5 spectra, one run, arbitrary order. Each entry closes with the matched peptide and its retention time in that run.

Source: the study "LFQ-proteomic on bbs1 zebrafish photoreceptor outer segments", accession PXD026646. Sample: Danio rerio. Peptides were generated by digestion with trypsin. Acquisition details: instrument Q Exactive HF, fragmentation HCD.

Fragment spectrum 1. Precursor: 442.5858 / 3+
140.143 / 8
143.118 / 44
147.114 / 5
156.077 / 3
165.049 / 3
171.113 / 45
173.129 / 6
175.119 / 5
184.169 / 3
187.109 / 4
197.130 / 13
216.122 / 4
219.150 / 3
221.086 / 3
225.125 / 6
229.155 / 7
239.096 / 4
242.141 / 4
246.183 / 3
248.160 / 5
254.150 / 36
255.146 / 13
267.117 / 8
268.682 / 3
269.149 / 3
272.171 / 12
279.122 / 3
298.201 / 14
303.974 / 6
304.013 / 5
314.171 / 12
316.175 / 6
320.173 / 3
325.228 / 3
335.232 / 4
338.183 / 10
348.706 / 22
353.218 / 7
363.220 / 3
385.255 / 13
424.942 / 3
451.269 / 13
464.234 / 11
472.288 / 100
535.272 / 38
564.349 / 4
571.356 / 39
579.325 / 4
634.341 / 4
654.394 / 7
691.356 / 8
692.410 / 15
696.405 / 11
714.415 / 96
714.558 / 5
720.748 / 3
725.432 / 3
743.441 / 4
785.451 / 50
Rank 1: TVHLLAGVADTTK
Conf.: almost certain
Could also be: -
Identified fragments:
- 147.11: y1
- 248.16: y2
- 464.23: y4
- 535.27: y5
- 634.34: y6
- 691.36: y7
- 338.18: b3
- 451.27: b4
- 564.35: b5
- 692.41: b7
- 320.17: b3-18
- 173.13: a2
Recorded at 50.0 min

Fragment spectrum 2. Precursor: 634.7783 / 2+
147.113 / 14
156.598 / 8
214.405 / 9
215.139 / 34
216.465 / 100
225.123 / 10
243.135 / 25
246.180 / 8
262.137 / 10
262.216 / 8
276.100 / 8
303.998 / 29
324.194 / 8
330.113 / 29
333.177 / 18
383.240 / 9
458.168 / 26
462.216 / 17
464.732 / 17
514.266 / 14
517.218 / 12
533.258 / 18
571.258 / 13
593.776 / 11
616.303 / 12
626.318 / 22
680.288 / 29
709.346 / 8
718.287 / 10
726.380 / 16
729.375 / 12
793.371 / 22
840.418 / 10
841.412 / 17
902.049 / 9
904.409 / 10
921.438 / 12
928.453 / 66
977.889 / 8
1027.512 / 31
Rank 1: EAM[Oxidation]QLM[Oxidation]AEADK
Conf.: almost certain
Could also be: -
Identified fragments:
- 147.11: y1
- 262.14: y2
- 333.18: y3
- 462.22: y4
- 533.26: y5
- 680.29: y6
- 793.37: y7
- 921.44: y8
- 729.38: y7-64
- 904.41: y8-17
- 330.11: b3-18
- 458.17: b4-18
- 571.26: b5-18
- 718.29: b6-18
Recorded at 21.2 min

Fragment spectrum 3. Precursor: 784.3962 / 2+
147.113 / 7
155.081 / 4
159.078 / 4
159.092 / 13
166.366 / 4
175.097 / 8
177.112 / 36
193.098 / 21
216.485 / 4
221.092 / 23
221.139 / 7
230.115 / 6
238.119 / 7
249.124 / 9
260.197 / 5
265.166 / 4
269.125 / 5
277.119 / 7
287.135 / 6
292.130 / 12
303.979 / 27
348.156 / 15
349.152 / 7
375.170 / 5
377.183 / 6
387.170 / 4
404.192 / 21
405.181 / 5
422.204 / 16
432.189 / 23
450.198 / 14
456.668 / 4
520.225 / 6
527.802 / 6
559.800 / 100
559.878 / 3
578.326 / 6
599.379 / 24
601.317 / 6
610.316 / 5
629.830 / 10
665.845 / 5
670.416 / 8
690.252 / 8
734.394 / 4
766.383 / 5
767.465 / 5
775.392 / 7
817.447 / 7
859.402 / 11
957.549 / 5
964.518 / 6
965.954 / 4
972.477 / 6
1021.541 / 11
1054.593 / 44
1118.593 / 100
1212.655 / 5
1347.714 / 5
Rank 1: GYAGTPGFM[Oxidation]APELLK
Conf.: almost certain
Could also be: -
Identified fragments:
- 147.11: y1
- 260.20: y2
- 599.38: y5
- 670.42: y6
- 817.45: y7
- 964.52: y8
- 1021.54: y9
- 1118.59: y10
- 559.80: y10(2+)
- 1347.71: y13
- 221.09: b2
- 292.13: b3
- 349.15: b4
- 450.20: b5
- 1054.59: y10-64
- 527.80: y10-64(2+)
- 601.32: y11-18(2+)
- 629.83: y12-18(2+)
- 665.85: y13-17(2+)
- 432.19: b5-18
- 193.10: a2
- 422.20: a5
- 775.39: p-18(2+)
- 155.08: int. PG
- 159.08: int. GT
- 230.12: int. AGT
- 520.23: int. PGFM[Oxidation]A
Recorded at 78.6 min

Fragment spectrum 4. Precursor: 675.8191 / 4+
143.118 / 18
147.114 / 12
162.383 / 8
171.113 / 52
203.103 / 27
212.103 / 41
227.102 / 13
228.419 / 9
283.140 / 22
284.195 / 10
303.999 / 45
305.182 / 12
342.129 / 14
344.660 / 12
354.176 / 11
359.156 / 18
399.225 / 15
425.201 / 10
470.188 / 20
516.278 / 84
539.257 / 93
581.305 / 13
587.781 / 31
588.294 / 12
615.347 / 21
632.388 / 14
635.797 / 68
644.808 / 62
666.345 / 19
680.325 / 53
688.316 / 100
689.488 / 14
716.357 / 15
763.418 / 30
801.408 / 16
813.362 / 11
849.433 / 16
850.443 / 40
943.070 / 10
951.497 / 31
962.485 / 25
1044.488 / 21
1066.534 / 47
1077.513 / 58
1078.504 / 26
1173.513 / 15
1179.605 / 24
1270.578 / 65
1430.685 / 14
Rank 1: HLQHADFLDPNAAPEDQLPAEEDK
Conf.: almost certain
Could also be: -
Identified fragments:
- 147.11: y1
- 688.32: y6
- 344.66: y6(2+)
- 801.41: y7
- 1044.49: y9
- 1173.51: y10
- 1270.58: y11
- 635.80: y11(2+)
- 516.28: b4
- 425.20: b7(2+)
- 962.49: b8
- 1077.51: b9
- 539.26: b9(2+)
- 587.78: b10(2+)
- 644.81: b11(2+)
- 680.33: b12(2+)
- 1430.69: b13
- 212.10: int. PN
- 227.10: int. PE
- 283.14: int. PNA
- 342.13: int. PED
- 354.18: int. PNAA
- 470.19: int. PEDQ
Recorded at 62.2 min

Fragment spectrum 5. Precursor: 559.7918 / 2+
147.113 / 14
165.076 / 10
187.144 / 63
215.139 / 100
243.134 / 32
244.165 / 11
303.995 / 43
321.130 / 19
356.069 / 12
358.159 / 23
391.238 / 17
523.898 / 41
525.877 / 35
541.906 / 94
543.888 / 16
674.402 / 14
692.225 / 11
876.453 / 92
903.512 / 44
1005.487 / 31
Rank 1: LEDEIQMLK
Conf.: almost certain
Could also be: -
Identified fragments:
- 147.11: y1
- 391.24: y3
- 876.45: y7
- 1005.49: y8
- 243.13: b2
- 358.16: b3
- 215.14: a2
Recorded at 60.5 min